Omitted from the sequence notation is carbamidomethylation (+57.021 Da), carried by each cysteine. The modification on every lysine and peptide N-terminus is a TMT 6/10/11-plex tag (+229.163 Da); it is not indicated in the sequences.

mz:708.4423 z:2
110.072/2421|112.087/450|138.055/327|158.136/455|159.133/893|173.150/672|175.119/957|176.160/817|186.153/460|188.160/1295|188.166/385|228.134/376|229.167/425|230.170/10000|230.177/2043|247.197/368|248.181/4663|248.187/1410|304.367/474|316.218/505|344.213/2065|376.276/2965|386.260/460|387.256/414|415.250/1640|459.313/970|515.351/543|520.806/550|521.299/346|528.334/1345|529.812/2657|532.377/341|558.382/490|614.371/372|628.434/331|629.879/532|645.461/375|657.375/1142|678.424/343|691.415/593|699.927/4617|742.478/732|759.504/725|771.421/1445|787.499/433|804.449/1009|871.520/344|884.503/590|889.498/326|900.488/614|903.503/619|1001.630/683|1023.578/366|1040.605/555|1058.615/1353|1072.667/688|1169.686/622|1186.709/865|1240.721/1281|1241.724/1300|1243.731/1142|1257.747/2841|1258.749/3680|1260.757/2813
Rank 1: NALENIRK (very high)
Mods: only the fixed ones
Elemental formula: C56[13C]8H112N16[15N]2O17
Error: +2.7 ppm
Backbone bonds with an ion: 7 of 7
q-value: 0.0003
Protein match: Lambda-crystallin homolog (CRYL1, Q9Y2S2)
Organism: Homo sapiens
Order not fixed by the main ion series: none
Identified fragments: 376.28: y(1); 532.38: y(2); 645.46: y(3); 759.50: y(4); 1001.63: y(6); 1072.67: y(7); 344.21: b(1); 415.25: b(2); 528.33: b(3); 657.38: b(4); 771.42: b(5); 884.50: b(6); 1040.61: b(7); 520.81: b(7)++; 515.35: y(2)-NH3; 628.43: y(3)-NH3; 742.48: y(4)-NH3; 871.52: y(5)-NH3; 1023.58: b(7)-NH3; 316.22: a(1); 387.26: a(2); 699.93: precursor-NH3++; 112.09: immonium R-NH3; 230.17: cleaved tag

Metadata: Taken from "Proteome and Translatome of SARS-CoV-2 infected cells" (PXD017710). The sample material stems from Homo sapiens. Recorded for this sample: run type: fraction series; material: cells; fraction: 6. The protease here was trypsin. Mass spectrometer Q Exactive HF, fragmentation HCD.